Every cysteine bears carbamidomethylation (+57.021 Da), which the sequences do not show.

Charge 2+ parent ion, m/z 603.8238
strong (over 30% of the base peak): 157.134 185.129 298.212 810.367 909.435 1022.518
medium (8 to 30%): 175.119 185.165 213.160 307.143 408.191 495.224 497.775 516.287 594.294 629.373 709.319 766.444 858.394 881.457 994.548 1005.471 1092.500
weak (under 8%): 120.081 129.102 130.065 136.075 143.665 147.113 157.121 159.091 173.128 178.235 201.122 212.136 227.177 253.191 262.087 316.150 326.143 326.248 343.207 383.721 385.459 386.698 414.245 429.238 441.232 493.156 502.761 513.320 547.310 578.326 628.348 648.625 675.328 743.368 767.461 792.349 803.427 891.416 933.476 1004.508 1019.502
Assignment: ALLVTDVSTCK
Conf.: 99%
Competing matches: -
Mods: only the fixed ones
Molecular formula: C51H91N13O18S
Intensity explained: 70%
Backbone bonds with an ion: 9 of 10
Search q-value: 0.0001
Protein match: E3 ubiquitin-protein ligase (LOC113500132, A0A7E5W7Z3)
Residues whose order the peaks leave open: A1-L2
Fragment matches: 129.102 [y1-H2O], 147.113 [y1], 157.134 [a2], 173.128 [internal-VT-CO], 185.129 [b2], 185.165 [internal-LV-CO], 201.122 [internal-VT], 213.160 [internal-LV], 227.177 [internal-LL], 262.087 [internal-TC], 298.212 [b3], 307.143 [y2], 316.150 [internal-VTD], 408.191 [y3], 429.238 [internal-LVTD], 495.224 [y4], 502.761 [y9-H2O++], 594.294 [y5], 709.319 [y6], 792.349 [y7-H2O], 810.367 [y7], 909.435 [y8], 1004.508 [y9-H2O], 1022.518 [y9]

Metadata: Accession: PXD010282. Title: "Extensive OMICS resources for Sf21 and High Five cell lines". Species in the dataset: Spodoptera frugiperda and Trichoplusia ni. Recorded for this sample: strain: High Five; material: cells; extract: tryptic peptides, high pH reversed-phase prefractionated; method: MaxQuant Andromeda peak list, HCD FTMS. Digestion was done with trypsin. Fragment m/z values are singly charged equivalents where a charge could be assigned, and as recorded otherwise.